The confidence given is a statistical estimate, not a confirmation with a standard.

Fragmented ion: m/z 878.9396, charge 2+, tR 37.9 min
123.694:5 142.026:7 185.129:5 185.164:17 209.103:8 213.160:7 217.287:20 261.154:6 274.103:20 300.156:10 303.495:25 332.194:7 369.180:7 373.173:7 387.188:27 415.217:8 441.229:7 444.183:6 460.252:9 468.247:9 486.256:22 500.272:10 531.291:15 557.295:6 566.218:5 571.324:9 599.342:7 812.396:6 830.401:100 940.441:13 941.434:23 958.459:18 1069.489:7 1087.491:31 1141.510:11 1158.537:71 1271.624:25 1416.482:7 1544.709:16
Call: LVSDALAEQPSDAGAANK
P(correct): 0.99
Modified residues: none; Elemental formula: C73H121N21O29; Backbone bonds with an ion: 11 of 17; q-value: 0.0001; Taxon: Drosophila melanogaster; Precursor neutral mass: 1755.865 Da; Stretches of unproven order: L1-V2, S3-D4, P10-D12, G14-A15, N17-K18
Fragment matches: y2 = 261.154, y3 = 332.194, y5 = 460.252, y6 = 531.291, y9 = 830.401, y10 = 958.459, y11 = 1087.491, y12 = 1158.537, y13 = 1271.624, y16 = 1544.709, b2 = 213.160, b4 = 415.217, b5 = 486.256, b6 = 599.342, y9-H2O = 812.396, y10-H2O = 940.441, y10-NH3 = 941.434, y11-H2O = 1069.489, y12-NH3 = 1141.510, b5-H2O = 468.247, a2 = 185.164, int. AL = 185.129, int. SDA = 274.103, int. DAL = 300.156, int. VSDA = 373.173, int. SDAL = 387.188

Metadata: Source species: Drosophila melanogaster. Sample conditions: material: cultured cells; medium: Schneider's Drosophila medium; time: 48 h. The proteins were cleaved with trypsin. Peptides were fragmented with HCD and the spectra were recorded on Q Exactive HF.